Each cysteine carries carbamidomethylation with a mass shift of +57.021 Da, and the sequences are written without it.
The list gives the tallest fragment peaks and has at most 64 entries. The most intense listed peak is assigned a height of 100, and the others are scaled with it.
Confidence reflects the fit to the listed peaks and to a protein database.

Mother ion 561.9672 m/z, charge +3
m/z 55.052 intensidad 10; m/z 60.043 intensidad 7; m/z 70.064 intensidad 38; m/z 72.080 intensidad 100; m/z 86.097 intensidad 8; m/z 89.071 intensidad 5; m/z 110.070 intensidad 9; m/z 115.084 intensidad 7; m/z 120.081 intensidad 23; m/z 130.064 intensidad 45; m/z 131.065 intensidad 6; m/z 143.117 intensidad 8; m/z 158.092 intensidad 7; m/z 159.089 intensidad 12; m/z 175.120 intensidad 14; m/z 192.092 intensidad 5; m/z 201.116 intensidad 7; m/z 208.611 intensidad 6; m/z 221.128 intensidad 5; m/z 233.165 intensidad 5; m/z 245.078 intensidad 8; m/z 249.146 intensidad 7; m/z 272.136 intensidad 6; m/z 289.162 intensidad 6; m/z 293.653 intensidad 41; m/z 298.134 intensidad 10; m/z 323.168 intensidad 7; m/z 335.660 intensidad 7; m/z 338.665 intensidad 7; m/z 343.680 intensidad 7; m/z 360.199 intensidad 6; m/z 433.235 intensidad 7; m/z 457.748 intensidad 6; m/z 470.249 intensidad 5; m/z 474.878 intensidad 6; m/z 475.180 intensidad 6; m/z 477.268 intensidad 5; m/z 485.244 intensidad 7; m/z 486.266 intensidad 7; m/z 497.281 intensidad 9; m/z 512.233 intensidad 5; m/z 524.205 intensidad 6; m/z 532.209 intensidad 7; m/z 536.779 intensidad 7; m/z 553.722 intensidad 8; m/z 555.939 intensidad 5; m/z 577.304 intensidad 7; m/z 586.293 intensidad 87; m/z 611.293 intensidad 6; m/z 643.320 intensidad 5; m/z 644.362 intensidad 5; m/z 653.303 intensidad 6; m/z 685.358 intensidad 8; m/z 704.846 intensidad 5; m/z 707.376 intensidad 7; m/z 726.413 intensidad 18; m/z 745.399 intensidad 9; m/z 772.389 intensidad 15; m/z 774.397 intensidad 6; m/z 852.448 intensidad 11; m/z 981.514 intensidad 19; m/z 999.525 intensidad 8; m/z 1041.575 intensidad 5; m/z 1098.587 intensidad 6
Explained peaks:
y1 +R 175.12
y2 +N 289.16
y3 +A 360.20
y5 +PE 586.29
y5++ 293.65
y6 +V 685.36
y7 +S 772.39
b6 726.41
b8 +WS 999.53
b9 +V 1098.59
y1-NH3 158.09
y2-NH3 272.14
b2-NH3++ 120.08
b4-NH3++ 233.17
b8-H2O 981.51
int. DE 245.08
immonium S 60.04
immonium P 70.06
immonium V 72.08
immonium L/I 86.10
Peptide call: RVLLDEWSVPEANR
Conf.: 0.99
PTMs: none
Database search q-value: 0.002
Measured neutral mass: 1682.880 Da
Termini: one end was not made by the enzyme

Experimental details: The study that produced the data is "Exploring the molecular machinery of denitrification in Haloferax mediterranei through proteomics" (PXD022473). Sample organism: Haloferax mediterranei ATCC 33500. Sample details: strain: R-4 (ATCC 33500); material: membrane fraction (detergent micelles); genotype: wild type; treatment: anaerobic with 50 mM nitrate (denitrifying); time: 6 days anaerobic incubation; medium: 20% salt water with 0.5% yeast extract; extract: Triton X-100 solubilised membrane proteins; method: reversed-phase peptide LC, positive ESI QTOF, Auto MS/MS. Digestion of the proteins employed trypsin. Peptide fragmentation: CID.